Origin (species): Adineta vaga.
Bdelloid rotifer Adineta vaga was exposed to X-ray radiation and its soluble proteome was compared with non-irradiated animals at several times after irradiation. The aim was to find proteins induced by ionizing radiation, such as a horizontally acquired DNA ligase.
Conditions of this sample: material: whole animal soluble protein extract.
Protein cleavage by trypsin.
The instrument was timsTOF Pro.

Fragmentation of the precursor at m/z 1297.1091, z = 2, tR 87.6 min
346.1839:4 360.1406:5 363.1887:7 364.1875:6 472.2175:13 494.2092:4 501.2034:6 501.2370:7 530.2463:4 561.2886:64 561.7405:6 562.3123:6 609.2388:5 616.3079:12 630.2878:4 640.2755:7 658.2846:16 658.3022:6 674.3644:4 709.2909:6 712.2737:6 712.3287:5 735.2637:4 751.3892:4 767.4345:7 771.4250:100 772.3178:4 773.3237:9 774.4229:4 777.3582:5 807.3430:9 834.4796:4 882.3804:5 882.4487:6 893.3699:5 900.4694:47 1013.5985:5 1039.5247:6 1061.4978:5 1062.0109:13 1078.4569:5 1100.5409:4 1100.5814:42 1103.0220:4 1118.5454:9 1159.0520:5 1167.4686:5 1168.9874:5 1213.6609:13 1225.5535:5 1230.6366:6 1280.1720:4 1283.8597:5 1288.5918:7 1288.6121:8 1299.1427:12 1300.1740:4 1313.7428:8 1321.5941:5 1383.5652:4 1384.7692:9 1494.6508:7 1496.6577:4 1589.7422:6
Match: GDWLGENDC[Carbamidomethyl]YAVLSLEPLPTESK, probability 90%
Monoisotopic mass: 2592.2054 Da | Intensity explained: 54% | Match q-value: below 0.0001 | Neutral mass: 2592.204 Da | Order not shown by the fragments: G1-L4, G5-E6, D8-V12, S14-L15, P19-T20, E21-K23
Assigned peaks: 363.1887 y3; 472.2175 b4; 494.2092 int C[Carbamidomethyl]YAV; 561.2886 y5; 630.2878 a6; 640.2755 b6-H2O; 658.2846 b6; 674.3644 y6; 771.4250 y7; 772.3178 b7; 882.4487 y8-H2O; 900.4694 y8; 1061.4978 y19²⁺; 1100.5814 y10; 1213.6609 y11; 1288.5918 p-NH3²⁺